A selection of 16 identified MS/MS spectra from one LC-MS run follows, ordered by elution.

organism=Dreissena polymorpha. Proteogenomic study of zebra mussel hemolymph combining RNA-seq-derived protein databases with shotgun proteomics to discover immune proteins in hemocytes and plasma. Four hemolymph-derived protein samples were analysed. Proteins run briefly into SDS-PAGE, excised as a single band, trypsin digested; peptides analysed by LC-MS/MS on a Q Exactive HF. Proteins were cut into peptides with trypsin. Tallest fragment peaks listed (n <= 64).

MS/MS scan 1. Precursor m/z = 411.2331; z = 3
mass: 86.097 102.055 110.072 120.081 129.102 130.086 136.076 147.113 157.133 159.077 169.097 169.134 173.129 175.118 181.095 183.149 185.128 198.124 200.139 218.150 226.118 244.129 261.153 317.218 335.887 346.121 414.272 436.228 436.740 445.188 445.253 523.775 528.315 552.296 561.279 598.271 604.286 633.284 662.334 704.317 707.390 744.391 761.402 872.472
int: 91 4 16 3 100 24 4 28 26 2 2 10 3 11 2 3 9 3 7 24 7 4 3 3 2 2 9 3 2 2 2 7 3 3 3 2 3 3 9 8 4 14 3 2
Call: KVDKVTDEVAK 98%
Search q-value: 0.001
Observed mass: 1230.677 Da
Stretches of unproven order: V2-D3, T6-E8
Peak labels: {"imm E": 102.06, "y1-H2O": 129.10, "y1-NH3": 130.09, "y1": 147.11, "y2-H2O": 200.14, "y2": 218.15, "y3": 317.22, "int. TDE": 346.12, "y8-NH3++": 436.74, "y8++": 445.25, "y10++": 552.30, "y6": 662.33, "y7": 761.40, "y8-NH3": 872.47}

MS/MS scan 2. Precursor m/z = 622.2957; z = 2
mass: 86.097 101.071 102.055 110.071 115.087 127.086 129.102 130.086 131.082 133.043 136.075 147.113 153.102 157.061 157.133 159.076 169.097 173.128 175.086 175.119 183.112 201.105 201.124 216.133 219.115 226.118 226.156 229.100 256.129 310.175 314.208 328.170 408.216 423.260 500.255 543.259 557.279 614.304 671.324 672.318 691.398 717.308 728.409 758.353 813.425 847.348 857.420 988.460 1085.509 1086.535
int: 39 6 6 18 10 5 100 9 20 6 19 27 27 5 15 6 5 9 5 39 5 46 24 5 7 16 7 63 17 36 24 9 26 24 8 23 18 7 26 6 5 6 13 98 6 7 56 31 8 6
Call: SAPMVSNGGPGNR 99%
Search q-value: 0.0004
Observed mass: 1242.577 Da
Stretches of unproven order: S1-A2, G9-N12
Peak labels: {"a2": 131.08, "b2": 159.08, "y1": 175.12, "b3": 256.13, "y3-H2O": 328.17, "y5": 500.26, "y11++": 543.26, "y6": 557.28, "y7": 671.32, "y8": 758.35, "y9": 857.42, "y10": 988.46, "y11": 1085.51}

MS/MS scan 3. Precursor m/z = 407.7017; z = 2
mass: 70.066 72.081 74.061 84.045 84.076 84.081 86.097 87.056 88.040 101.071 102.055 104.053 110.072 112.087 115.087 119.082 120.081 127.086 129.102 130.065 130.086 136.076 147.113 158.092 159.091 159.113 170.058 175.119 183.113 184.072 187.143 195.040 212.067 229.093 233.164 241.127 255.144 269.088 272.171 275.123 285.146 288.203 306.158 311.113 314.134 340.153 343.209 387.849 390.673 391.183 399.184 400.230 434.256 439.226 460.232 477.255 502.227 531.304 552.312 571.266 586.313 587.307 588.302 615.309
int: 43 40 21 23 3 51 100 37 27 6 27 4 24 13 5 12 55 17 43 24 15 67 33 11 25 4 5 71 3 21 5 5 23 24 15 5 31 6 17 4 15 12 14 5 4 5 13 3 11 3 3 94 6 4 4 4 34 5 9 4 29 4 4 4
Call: NNWGAPR 99%
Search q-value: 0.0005
Observed mass: 813.389 Da
Stretches of unproven order: none
Peak labels: {"imm P": 70.07, "a1": 87.06, "imm R-NH3": 112.09, "y1-NH3": 158.09, "imm W": 159.09, "y1": 175.12, "b2-NH3": 212.07, "b2": 229.09, "y2-NH3": 255.14, "y2": 272.17, "y5-NH3++": 285.15, "y3": 343.21, "precursor-NH3++": 399.18, "y4": 400.23, "y5": 586.31}

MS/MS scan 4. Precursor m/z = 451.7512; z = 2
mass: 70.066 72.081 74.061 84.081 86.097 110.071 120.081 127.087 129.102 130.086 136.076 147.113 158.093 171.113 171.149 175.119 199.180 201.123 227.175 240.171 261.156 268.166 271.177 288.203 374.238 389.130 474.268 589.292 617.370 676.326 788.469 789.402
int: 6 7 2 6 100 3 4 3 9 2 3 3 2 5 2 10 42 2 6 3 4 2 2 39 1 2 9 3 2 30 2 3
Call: LISDADLR 99%
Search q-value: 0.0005
Observed mass: 901.488 Da
Stretches of unproven order: A5-D6
Peak labels: {"imm L/I": 86.10, "y1-NH3": 158.09, "y1": 175.12, "a2": 199.18, "int. IS": 201.12, "b2": 227.18, "y2-NH3": 271.18, "y2": 288.20, "int. SDAD": 389.13, "y4": 474.27, "y5": 589.29, "y6": 676.33, "y7": 789.40}

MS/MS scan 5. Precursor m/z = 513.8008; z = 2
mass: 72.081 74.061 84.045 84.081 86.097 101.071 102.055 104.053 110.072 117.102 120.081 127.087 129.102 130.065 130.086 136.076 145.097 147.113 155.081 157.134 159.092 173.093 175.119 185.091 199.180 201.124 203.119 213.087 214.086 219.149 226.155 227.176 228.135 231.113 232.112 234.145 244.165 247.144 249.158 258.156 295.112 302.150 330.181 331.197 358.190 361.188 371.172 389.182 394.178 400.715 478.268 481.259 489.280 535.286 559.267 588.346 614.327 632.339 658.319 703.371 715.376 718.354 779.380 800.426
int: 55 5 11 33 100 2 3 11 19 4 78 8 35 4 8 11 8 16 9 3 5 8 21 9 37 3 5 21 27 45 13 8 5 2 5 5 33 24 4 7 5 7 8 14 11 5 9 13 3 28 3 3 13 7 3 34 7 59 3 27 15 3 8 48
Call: ILPDVNTVR 99%
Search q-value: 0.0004
Observed mass: 1025.587 Da
Stretches of unproven order: N6-V8
Peak labels: {"imm V": 72.08, "imm T": 74.06, "imm L/I": 86.10, "y1": 175.12, "a2": 199.18, "b2": 227.18, "y7++": 400.72, "y4": 489.28, "y5": 588.35, "y6": 703.37, "y7": 800.43}
Probably mixed in: VFM[+15.9949]PGFSPK, 2+, precursor 513.26. Ions: y1 147.11, y2 244.17, b2 247.14, y3 331.20, b3 394.18, y4 478.27, y5 535.29, y6 632.34, y7 779.38

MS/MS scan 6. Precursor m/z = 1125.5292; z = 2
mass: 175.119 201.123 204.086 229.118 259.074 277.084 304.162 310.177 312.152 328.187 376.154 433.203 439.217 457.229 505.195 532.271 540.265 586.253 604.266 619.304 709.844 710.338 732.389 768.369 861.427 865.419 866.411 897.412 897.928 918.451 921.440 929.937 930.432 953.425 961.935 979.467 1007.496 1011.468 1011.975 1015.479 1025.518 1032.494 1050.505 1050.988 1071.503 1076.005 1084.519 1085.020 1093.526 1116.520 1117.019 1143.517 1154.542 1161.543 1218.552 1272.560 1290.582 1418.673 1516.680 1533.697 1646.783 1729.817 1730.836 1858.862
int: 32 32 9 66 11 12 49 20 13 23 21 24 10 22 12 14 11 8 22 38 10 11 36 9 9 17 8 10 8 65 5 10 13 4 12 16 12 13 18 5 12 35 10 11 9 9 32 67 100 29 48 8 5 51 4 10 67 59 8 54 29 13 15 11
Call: EVVEM[+15.9949]LDKEENGELSVEER 99%
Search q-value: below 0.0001
Observed mass: 2249.044 Da
Stretches of unproven order: E1-V2
Peak labels: {"y1": 175.12, "a2": 201.12, "b2": 229.12, "int. EM[+15.9949]-H2O": 259.07, "int. EM[+15.9949]": 277.08, "y2": 304.16, "b3-H2O": 310.18, "b3": 328.19, "int. VEM[+15.9949]": 376.15, "y3": 433.20, "b4-H2O": 439.22, "b4": 457.23, "int. EM[+15.9949]LD": 505.20, "y4": 532.27, "b5-CH4SO": 540.27, "b5-H2O": 586.25, "b5": 604.27, "y5": 619.30, "y12++": 709.84, "y6": 732.39, "y7": 861.43, "y15-CH4SO++": 865.42, "y15++": 897.41, "y8": 918.45, "y16-CH4SO++": 929.94, "y16-CH4SO++ isotope": 930.43, "y16-NH3++": 953.43, "y16++": 961.94, "y17-CH4SO++": 979.47, "y17++": 1011.47, "y17++ isotope": 1011.98, "b9-CH4SO": 1025.52, "y9": 1032.49, "b9-H2O": 1071.50, "precursor-CH4SO++": 1093.53, "precursor-H2O++": 1116.52, "precursor-NH3++": 1117.02, "y10-H2O": 1143.52, "y10": 1161.54, "b10": 1218.55, "y11-H2O": 1272.56, "y11": 1290.58, "y12": 1418.67, "y13-NH3": 1516.68, "y13": 1533.70, "y14": 1646.78, "y15-CH4SO": 1729.82, "y16-CH4SO": 1858.86}

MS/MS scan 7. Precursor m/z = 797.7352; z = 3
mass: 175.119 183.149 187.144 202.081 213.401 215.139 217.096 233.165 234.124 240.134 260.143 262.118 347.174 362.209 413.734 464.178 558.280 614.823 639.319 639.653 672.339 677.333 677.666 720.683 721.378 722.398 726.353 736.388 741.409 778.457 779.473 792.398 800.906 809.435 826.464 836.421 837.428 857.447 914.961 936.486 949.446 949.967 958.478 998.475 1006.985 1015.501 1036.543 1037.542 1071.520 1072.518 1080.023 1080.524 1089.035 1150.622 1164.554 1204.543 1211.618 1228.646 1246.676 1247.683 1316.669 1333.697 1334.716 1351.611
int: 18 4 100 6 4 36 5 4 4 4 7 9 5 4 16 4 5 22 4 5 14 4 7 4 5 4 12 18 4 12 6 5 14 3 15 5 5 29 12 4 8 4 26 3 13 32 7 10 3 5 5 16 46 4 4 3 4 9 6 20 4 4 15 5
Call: TLFNSDIEKDISSDTSGHLRR 99%
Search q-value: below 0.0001
Observed mass: 2390.184 Da
Stretches of unproven order: T1-L2, S12-D14, T15-R20
Peak labels: {"y1": 175.12, "a2": 187.14, "int. NS": 202.08, "b2": 215.14, "int. FN-CO": 234.12, "int. FN": 262.12, "b3": 362.21, "y7++": 413.73, "int. FNSD": 464.18, "y10++": 558.28, "y11++": 614.82, "y12++": 672.34, "y18+++": 677.33, "y18+++ isotope": 677.67, "y19+++": 726.35, "y13++": 736.39, "y14-NH3++": 792.40, "y14++": 800.91, "y7-NH3": 809.44, "y7": 826.46, "y15++": 857.45, "y16++": 914.96, "y17-NH3++": 949.97, "y17++": 958.48, "y18-NH3++": 1006.99, "y18++": 1015.50, "y19-H2O++": 1080.02, "y19-NH3++": 1080.52, "y19++": 1089.04, "y11-NH3": 1211.62, "y11": 1228.65}

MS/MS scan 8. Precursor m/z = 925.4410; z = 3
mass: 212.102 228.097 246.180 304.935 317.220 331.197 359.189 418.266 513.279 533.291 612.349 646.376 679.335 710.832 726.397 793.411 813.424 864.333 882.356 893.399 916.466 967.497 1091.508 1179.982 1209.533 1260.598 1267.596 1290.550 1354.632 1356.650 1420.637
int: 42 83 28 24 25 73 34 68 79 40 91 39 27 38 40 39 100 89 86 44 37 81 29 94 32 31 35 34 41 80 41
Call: YVIHVNSPGWNSPNC[+57.0215]QQM[+15.9949]LDTAVK 99%
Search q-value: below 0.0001
Observed mass: 2773.301 Da
Stretches of unproven order: Y1-H4, P8-G9, W10-S12, P13-Q17, V23-K24
Peak labels: {"int. PN": 212.10, "y2": 246.18, "y3": 317.22, "y4": 418.27, "b4": 513.28, "y5": 533.29, "b5": 612.35, "y6": 646.38, "y12++": 710.83, "b6": 726.40, "y7": 793.41, "b7": 813.42, "b9": 967.50, "y12-CH4SO": 1356.65}

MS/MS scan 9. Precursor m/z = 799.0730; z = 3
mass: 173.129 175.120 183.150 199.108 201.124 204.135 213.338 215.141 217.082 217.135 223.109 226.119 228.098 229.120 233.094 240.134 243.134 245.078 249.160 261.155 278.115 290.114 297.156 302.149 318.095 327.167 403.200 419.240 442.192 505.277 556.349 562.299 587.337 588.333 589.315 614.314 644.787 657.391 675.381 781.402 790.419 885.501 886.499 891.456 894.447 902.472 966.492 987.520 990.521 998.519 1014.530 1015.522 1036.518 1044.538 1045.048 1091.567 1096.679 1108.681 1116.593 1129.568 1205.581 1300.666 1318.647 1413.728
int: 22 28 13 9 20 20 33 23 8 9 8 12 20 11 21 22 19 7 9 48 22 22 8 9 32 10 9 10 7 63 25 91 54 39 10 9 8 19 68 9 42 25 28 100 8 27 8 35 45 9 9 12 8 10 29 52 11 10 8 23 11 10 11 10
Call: GSYNGLNARTGNVTVTDLGPFGGK 99%
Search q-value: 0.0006
Observed mass: 2394.197 Da
Stretches of unproven order: G1-Y3, G5-L6, N7-N12, P20-F21, G23-K24
Peak labels: {"int. VT-CO": 173.13, "int. VT": 201.12, "y2": 204.14, "int. TD": 217.08, "int. DL": 229.12, "y3": 261.16, "int. YN": 278.12, "b3-H2O": 290.11, "int. GPF": 302.15, "y5": 505.28, "y6": 562.30, "y7": 675.38, "y8": 790.42, "y9": 891.46, "y18++": 902.47, "y20++": 987.52, "y10": 990.52, "y21++": 1044.54, "y11": 1091.57, "b12": 1205.58}

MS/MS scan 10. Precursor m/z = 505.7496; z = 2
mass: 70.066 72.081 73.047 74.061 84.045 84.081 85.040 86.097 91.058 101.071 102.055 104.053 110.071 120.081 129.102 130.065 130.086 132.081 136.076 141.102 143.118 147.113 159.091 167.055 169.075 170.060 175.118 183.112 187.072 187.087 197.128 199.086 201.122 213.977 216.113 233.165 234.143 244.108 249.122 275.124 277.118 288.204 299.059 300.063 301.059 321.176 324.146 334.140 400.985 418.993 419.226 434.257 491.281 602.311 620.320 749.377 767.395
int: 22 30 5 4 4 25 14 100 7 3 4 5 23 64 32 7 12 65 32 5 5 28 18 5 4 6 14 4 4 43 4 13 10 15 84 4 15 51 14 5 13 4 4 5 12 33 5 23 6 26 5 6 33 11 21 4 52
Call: GWFEGLSSK 99%
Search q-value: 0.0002
Observed mass: 1009.485 Da
Stretches of unproven order: G1-W2
Peak labels: {"imm E-H2O": 84.05, "imm K-NH3": 84.08, "imm L/I": 86.10, "imm E": 102.06, "imm F": 120.08, "y1-H2O": 129.10, "y1-NH3": 130.09, "y1": 147.11, "imm W": 159.09, "int. LS-H2O": 183.11, "int. EG": 187.07, "int. LS": 201.12, "a2": 216.11, "y2": 234.14, "b2": 244.11, "int. FE-CO": 249.12, "int. FE": 277.12, "y3": 321.18, "int. FEG": 334.14, "y4": 434.26, "y5": 491.28, "y6-H2O": 602.31, "y6": 620.32, "y7-H2O": 749.38, "y7": 767.40}

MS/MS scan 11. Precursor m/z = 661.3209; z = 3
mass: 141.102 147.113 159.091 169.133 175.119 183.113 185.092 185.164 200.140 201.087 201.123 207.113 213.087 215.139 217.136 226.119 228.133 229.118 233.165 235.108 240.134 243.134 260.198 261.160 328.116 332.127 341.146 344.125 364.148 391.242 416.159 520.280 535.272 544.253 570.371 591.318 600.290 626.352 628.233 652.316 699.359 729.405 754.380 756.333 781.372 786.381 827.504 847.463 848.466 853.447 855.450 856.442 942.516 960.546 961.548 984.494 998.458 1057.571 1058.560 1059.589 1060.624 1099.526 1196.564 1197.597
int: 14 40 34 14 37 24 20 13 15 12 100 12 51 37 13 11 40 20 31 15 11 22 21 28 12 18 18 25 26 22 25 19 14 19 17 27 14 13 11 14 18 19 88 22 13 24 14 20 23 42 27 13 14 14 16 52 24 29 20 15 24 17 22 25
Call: LEKPSAC[+57.0215]PDMVYAEMLK 99%
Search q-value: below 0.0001
Observed mass: 1980.941 Da
Stretches of unproven order: L1-E2, K3-A6
Peak labels: {"y1": 147.11, "a2": 215.14, "b2": 243.13, "y2": 260.20, "int. AEM": 332.13, "int. PDM": 344.13, "int. YAE": 364.15, "y3": 391.24, "int. PSAC[+57.0215]": 416.16, "y4": 520.28, "y5": 591.32, "b6": 626.35, "y6": 754.38, "b7": 786.38, "y7": 853.45, "y8": 984.49, "b9": 998.46, "y9": 1099.53, "y10": 1196.56}

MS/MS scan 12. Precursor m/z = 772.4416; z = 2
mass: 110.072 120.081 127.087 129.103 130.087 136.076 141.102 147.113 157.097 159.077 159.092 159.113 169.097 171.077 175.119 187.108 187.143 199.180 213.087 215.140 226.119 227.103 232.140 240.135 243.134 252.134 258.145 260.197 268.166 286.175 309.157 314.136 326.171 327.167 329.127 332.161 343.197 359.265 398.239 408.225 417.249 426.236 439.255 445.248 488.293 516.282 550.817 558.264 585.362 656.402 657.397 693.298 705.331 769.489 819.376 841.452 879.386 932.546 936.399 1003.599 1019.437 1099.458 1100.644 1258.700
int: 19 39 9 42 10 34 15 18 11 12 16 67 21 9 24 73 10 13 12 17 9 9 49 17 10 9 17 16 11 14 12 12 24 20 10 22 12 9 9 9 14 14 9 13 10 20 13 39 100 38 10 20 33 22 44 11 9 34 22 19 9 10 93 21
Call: SVVGTPAYLAPEVLK 99%
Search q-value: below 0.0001
Observed mass: 1542.869 Da
Stretches of unproven order: S1-V2, P11-E12
Peak labels: {"y1-H2O": 129.10, "y1-NH3": 130.09, "imm Y": 136.08, "y1": 147.11, "int. VG": 157.10, "int. GT": 159.08, "a2": 159.11, "b2-H2O": 169.10, "b2": 187.11, "int. PE": 227.10, "int. VGT-H2O": 240.14, "int. VGT": 258.15, "y2": 260.20, "b3-H2O": 268.17, "b3": 286.18, "int. PEV": 326.17, "int. GTPA": 327.17, "int. PAY": 332.16, "b4": 343.20, "y3": 359.27, "b5-H2O": 426.24, "int. PEVL": 439.26, "int. PAYL": 445.25, "int. PAYLA": 516.28, "y10++": 550.82, "y5": 585.36, "y6": 656.40, "y7": 769.49, "y8": 932.55, "y9": 1003.60, "y10": 1100.64, "y12": 1258.70}

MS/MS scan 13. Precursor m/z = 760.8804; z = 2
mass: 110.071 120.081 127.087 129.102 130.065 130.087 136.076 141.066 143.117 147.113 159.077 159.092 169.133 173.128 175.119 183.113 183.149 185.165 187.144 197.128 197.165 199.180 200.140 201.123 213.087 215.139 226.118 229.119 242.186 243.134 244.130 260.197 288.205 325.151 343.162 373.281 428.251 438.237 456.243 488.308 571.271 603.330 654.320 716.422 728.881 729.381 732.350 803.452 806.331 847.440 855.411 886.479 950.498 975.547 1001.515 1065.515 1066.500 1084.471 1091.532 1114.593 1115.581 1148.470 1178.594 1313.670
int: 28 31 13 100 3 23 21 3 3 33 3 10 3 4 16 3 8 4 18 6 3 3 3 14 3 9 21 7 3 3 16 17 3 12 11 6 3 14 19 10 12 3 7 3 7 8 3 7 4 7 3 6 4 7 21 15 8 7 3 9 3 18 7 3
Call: [+42.0106]-GDKIDM[+15.9949]SLDDIIK 99%
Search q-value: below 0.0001
Observed mass: 1519.746 Da
Stretches of unproven order: G1-K3
Peak labels: {"y1-H2O": 129.10, "y1-NH3": 130.09, "y1": 147.11, "y2-H2O": 242.19, "y2": 260.20, "b3-H2O": 325.15, "b3": 343.16, "y3": 373.28, "a4": 428.25, "b4-H2O": 438.24, "b4": 456.24, "y4": 488.31, "b5": 571.27, "y5": 603.33, "y6": 716.42, "precursor-CH4SO++": 728.88, "precursor-CH4SO++ isotope": 729.38, "y7": 803.45, "y8": 950.50, "y9-CH4SO": 1001.52, "y9": 1065.52, "y10-CH4SO": 1114.59, "b10": 1148.47, "y10": 1178.59}

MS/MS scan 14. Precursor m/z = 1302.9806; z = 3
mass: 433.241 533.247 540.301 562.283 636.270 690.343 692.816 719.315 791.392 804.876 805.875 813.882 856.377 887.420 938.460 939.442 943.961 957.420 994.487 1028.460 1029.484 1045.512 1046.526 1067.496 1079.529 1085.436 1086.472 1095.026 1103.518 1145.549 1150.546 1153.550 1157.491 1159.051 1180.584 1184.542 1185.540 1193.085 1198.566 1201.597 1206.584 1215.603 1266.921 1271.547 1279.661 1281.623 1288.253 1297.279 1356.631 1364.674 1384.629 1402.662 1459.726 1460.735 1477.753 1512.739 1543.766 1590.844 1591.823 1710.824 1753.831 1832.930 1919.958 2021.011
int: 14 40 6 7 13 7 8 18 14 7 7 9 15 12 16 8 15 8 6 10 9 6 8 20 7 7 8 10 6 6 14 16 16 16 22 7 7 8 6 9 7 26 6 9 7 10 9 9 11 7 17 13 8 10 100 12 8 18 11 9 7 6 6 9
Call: NRFDGEHTAENLKNFITSNQLPTVIEFTQESAQK 99%
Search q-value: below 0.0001
Observed mass: 3905.920 Da
Stretches of unproven order: N1-D4, G5-E6, P22-T23, S31-K34
Peak labels: {"y4": 433.24, "b4": 533.25, "int. PTVIE": 540.30, "y5": 562.28, "b11++": 636.27, "y6": 690.34, "b12++": 692.82, "b6": 719.32, "y7": 791.39, "b14-H2O++": 804.88, "b14++": 813.88, "b7": 856.38, "b15++": 887.42, "y8": 938.46, "b16++": 943.96, "b8": 957.42, "b17++": 994.49, "b9": 1028.46, "b18-NH3++": 1029.48, "y9": 1067.50, "b19++": 1095.03, "b20-NH3++": 1150.55, "b10": 1157.49, "b20++": 1159.05, "y10": 1180.58, "b21-H2O++": 1206.58, "b21++": 1215.60, "b11": 1271.55, "y11": 1279.66, "a12": 1356.63, "b12": 1384.63, "y13-H2O": 1459.73, "y13-NH3": 1460.74, "y13": 1477.75, "b13": 1512.74, "y14": 1590.84, "y16": 1832.93, "y17": 1919.96, "y18": 2021.01}

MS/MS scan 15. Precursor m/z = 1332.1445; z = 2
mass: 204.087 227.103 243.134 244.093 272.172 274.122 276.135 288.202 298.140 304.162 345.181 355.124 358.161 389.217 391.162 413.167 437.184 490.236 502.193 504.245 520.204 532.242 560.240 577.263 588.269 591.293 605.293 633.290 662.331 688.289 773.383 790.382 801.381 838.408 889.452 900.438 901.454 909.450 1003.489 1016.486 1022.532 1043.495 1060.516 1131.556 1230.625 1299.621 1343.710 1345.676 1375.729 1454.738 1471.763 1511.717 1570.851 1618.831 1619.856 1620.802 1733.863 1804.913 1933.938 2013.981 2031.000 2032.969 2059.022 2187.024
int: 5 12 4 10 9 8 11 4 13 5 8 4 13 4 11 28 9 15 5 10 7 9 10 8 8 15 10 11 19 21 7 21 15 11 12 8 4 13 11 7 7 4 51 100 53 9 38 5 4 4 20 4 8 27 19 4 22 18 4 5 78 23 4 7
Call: LEDAGFPEADFQLVAGNVQATWER 99%
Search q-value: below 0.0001
Observed mass: 2662.274 Da
Stretches of unproven order: L1-E2, A4-F6, E23-R24
Peak labels: {"int. PE": 227.10, "b2": 243.13, "int. DAG": 244.09, "int. FQ": 276.14, "int. PEA": 298.14, "y2": 304.16, "b3": 358.16, "int. FQL": 389.22, "int. DFQ": 391.16, "int. PEAD": 413.17, "y3": 490.24, "int. DFQL": 504.25, "int. PEADF": 560.24, "y4": 591.29, "a6": 605.29, "b6": 633.29, "y5": 662.33, "y6": 790.38, "y7": 889.45, "y8": 1003.49, "y9-NH3": 1043.50, "y9": 1060.52, "y10": 1131.56, "y11": 1230.63, "y12": 1343.71, "y13-NH3": 1454.74, "y13": 1471.76, "y14": 1618.83, "y15": 1733.86, "y16": 1804.91, "y17": 1933.94, "y18-NH3": 2013.98, "y18": 2031.00}

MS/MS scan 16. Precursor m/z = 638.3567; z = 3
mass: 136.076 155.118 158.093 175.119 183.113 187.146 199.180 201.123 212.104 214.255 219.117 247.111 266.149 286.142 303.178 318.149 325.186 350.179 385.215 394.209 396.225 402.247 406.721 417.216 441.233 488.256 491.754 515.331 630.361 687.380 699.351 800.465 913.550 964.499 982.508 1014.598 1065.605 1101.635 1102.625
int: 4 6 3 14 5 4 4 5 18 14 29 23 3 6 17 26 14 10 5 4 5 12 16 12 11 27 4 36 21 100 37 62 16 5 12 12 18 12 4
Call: M[+15.9949]VAVAPNLSTLIGDLVGAR 99%
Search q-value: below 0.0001
Observed mass: 1912.048 Da
Stretches of unproven order: M1-V2, P6-N7, G17-A18
Peak labels: {"y1-NH3": 158.09, "y1": 175.12, "b2-CH4SO": 183.11, "int. LS": 201.12, "int. PN": 212.10, "a2": 219.12, "b2": 247.11, "int. IGD": 286.14, "y3": 303.18, "b3": 318.15, "int. PNL": 325.19, "int. APNL": 396.23, "y4": 402.25, "b4": 417.22, "b5": 488.26, "y5": 515.33, "y6": 630.36, "y7": 687.38, "b7": 699.35, "y8": 800.47, "y9": 913.55, "b10-H2O": 982.51, "y10": 1014.60, "y11": 1101.64}